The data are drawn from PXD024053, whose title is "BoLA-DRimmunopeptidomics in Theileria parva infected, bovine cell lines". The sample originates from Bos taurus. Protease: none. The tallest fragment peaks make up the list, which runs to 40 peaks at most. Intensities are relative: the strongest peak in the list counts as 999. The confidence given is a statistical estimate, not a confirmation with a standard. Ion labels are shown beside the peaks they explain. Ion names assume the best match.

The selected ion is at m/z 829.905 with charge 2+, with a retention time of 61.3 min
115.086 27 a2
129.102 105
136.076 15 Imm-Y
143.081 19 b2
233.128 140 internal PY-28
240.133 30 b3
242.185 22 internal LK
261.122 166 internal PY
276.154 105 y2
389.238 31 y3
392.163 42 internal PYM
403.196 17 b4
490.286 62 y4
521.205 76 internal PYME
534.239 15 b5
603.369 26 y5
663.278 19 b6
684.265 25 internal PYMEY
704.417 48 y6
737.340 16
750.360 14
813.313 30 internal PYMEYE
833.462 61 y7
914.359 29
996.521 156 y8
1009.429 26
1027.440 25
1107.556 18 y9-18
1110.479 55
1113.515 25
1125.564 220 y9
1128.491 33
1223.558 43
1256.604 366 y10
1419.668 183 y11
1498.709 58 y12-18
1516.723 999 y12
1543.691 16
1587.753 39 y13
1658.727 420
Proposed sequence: AAPYMEYETLTLKE
Estimated confidence: high
Mods: none | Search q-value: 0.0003 | Precursor neutral mass: 1657.795 Da | Residues whose order the peaks leave open: K13-E14